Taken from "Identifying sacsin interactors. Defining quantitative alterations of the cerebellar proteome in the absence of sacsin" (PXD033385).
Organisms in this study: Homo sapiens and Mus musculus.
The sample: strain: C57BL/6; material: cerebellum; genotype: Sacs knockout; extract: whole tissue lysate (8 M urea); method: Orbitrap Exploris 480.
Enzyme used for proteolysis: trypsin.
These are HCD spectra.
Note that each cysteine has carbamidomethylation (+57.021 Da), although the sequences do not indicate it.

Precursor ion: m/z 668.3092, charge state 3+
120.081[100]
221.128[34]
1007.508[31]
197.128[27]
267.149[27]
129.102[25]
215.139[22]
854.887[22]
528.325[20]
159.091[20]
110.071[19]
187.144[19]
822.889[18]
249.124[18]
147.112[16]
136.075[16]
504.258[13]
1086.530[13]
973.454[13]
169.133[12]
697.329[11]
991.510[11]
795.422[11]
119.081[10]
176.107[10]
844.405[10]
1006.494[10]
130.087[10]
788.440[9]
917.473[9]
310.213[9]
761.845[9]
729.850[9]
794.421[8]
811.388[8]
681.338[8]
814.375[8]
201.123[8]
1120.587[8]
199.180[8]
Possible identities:
* FFWEM(+15.99)AEEEGWIREK [strong]
Modified residues: oxidation on M5
Mass error: +6.3 ppm
Intensity explained: 43%
Bonds covered: 6 of 14
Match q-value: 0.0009
Measured neutral mass: 2001.906 Da
Order not shown by the fragments: M5-E8, G10-E14
Fragment assignments: imm F at 120.081, y1-H2O+ at 129.102, y1-NH3+ at 130.087, y1+ at 147.112, imm W at 159.091, a2+ at 267.149, y11++ at 697.329, y12-CH4SO++ at 729.850, y12++ at 761.845, y6+ at 788.440, y13-CH4SO++ at 822.889, y13++ at 854.887, y7+ at 917.473